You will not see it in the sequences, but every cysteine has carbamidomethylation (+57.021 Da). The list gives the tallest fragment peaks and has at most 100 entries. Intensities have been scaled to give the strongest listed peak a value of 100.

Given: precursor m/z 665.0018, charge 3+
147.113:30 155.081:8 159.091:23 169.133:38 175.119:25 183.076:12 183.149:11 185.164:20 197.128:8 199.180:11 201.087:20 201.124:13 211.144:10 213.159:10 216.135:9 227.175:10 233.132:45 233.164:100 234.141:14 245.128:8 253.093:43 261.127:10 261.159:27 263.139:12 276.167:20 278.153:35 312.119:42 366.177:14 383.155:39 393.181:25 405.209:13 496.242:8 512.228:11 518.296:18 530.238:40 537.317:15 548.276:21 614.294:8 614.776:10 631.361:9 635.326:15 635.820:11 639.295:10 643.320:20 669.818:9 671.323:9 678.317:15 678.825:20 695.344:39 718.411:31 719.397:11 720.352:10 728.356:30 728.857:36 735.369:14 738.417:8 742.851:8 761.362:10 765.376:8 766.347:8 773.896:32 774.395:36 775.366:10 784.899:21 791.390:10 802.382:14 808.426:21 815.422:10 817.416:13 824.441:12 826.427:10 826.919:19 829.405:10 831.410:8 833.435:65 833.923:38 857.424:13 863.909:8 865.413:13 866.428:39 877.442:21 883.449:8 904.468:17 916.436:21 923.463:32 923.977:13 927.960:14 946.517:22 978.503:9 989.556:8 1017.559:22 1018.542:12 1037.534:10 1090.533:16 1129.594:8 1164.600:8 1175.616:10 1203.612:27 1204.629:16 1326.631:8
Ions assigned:
  233.164 a2
  530.238 y4
  774.395 y12^2+ isotope
  278.153 y2
  773.896 y12^2+
  923.463 y15^2+
  147.113 y1
  261.159 b2
  393.181 y3
  159.091 imm W
  916.436 y7
  643.320 y5
  366.177 int. IHD
  865.413 b7
  512.228 y4-H2O
  261.127 y2-NH3
  829.405 y6
  978.503 b8
  831.410 y13^2+
  1164.600 b10
  765.376 y12-NH3^2+
Proposed peptide: FLADFRDLVSWIHDMK, good
Modified residues: none; Monoisotopic mass: 1991.9928 Da; Intensity explained: 27%; Cleavages seen: 13 of 15; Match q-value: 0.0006; Protein's organism: Dreissena polymorpha; Residues whose order the peaks leave open: F5-D7

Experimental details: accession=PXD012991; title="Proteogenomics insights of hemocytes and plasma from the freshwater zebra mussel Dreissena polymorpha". Sample: Dreissena polymorpha. Cleavage enzyme: trypsin. What were the spectra measured on? Q Exactive.